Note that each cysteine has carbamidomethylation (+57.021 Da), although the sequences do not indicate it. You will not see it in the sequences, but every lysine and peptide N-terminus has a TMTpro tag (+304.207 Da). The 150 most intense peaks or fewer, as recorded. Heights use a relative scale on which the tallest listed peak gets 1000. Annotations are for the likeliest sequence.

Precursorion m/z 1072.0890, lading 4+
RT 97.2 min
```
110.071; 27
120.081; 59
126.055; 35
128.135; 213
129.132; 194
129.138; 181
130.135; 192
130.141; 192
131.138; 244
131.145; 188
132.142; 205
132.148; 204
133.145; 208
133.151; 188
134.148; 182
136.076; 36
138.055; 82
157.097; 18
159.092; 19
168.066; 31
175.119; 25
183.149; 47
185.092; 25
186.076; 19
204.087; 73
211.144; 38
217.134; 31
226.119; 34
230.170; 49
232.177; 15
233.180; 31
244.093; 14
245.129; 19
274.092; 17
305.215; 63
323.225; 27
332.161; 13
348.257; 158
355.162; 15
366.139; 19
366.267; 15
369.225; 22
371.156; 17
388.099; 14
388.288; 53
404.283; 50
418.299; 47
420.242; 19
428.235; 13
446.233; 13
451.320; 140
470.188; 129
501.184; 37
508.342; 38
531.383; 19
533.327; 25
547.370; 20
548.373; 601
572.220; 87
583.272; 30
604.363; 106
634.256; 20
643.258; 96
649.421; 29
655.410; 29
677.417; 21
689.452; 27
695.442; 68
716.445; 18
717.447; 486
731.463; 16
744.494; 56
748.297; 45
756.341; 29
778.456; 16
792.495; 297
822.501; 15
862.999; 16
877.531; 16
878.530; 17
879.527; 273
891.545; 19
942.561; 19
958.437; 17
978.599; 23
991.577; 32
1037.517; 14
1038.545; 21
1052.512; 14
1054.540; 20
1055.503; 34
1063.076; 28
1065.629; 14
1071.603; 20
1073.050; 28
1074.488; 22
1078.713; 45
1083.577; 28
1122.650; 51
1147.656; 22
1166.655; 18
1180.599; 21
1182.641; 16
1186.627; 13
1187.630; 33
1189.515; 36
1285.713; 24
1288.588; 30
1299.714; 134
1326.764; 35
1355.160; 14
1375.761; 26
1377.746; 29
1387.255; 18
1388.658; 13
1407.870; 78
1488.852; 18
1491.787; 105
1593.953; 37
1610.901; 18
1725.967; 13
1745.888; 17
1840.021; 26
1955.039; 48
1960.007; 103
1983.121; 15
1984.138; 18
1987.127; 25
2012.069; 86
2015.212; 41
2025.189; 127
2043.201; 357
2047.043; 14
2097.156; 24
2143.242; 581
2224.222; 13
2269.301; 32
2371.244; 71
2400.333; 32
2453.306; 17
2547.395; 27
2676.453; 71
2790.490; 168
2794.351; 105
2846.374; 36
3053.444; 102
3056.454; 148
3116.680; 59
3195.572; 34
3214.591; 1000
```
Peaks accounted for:
451.320,y1
548.373,y2
695.442,y3
792.495,y4
879.527,y5
978.599,y6
1065.629,y7
1122.650,y8
1285.713,y9
404.283,b1
533.327,b2
604.363,b3
717.447,b4
942.561,b6
1186.627,b8
1299.714,b9
1610.901,b12
2043.201,b13
2269.301,b15
2400.333,b16
2547.395,b17
2676.453,b18
2790.490,b19
2025.189,b13-H2O
689.452,a4
2015.212,a13
157.097,internal SP-CO
183.149,internal LP-CO
185.092,internal SP
211.144,internal LP
217.134,internal PF-CO
226.119,internal PQ
244.093,internal EN
245.129,internal PF
332.161,internal SPF
355.162,internal PQE
470.188,internal PQED
583.272,internal PQEDL
634.256,internal PEMFE
744.494,internal PLTK
748.297,internal PEMFEN
120.081,imm. F
136.076,imm. Y
305.215,intact tag
128.135,reporter
129.132,reporter
129.138,reporter
130.135,reporter
130.141,reporter
131.138,reporter
131.145,reporter
132.142,reporter
132.148,reporter
133.145,reporter
133.151,reporter
134.148,reporter
Sequence: VEALPQEDLPLTKPEMFENPLYGSVSPFPK (prob. 99%)
Formula: C180[13C]21H313N37[15N]6O56S | Precursor mass error: +1.3 ppm | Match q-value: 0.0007 | Taxon: Rattus norvegicus | Measured neutral mass: 4284.327 Da

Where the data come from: Organism(s): Rattus norvegicus. Sample conditions: material: hippocampus; time: aged (70 weeks old at start); tmt mix: ethanol gavage and water gavage rats; fraction: 6. Proteins were digested with trypsin. Mass spectrometer used: Q Exactive HF.